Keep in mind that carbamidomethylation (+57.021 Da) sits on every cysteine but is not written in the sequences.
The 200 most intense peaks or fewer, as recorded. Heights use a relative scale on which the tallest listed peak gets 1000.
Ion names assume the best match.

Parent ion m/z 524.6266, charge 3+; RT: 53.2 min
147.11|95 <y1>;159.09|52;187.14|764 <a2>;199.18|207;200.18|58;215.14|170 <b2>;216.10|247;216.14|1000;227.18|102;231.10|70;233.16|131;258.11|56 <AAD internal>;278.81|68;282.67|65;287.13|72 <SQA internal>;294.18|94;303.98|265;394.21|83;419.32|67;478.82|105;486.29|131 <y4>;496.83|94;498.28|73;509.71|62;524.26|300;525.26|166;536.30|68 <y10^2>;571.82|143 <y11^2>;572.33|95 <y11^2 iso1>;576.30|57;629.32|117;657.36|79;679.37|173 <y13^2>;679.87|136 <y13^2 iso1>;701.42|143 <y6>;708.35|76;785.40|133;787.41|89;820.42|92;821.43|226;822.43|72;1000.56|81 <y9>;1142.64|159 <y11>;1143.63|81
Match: TLSQAADALSKPELK (confidence 99%)
Molecular formula: C68H118N18O24; Theoretical neutral mass: 1570.8566 Da; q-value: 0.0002; Organism: Danio rerio; Observed mass: 1570.858 Da; Order not shown by the fragments: T1-L2, S3-Q4, D7-L9, S10-K11, P12-L14

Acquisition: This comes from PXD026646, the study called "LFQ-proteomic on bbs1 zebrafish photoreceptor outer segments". Organism of origin: Danio rerio. Digest: trypsin. MS/MS on Q Exactive HF, fragmentation by HCD.